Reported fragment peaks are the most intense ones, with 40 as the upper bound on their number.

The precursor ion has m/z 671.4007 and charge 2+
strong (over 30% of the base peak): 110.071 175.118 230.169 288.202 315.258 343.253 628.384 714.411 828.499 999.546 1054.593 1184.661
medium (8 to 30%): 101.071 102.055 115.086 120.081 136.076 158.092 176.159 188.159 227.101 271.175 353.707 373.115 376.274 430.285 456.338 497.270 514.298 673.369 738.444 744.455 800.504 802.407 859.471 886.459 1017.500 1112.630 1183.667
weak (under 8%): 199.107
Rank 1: (+229.16)-LLGDSLPEIR
Assignment confidence: secure, 99%
Other contenders: nothing close
Elemental formula: C57[13C]4H105N14[15N]O18; Calculated mass: 1340.7867 Da; Backbone bonds with an ion: 6 of 9; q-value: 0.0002; Protein's organism: Nematostella vectensis; Residues the ladder does not order: G3-D4, S5-L6, P7-E8
Ions assigned: imm E 102.055 | y1-NH3 158.092 | y1 175.118 | PE-CO internal 199.107 | PE internal 227.101 | cleaved tag 230.169 | y2-NH3 271.175 | y2 288.202 | a1 315.258 | b1 343.253 | b2 456.338 | y4-NH3 497.270 | y4 514.298 | b4 628.384 | y6 714.411 | a6 800.504 | b6 828.499 | y8 886.459 | y9 999.546 | b8 1054.593

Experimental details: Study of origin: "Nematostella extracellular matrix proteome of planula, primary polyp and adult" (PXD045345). Biological source: Nematostella vectensis. Conditions of this sample: material: decellularized mesoglea (extracellular matrix). Proteins were cut into peptides with trypsin. Tandem mass spectra were obtained on Q Exactive.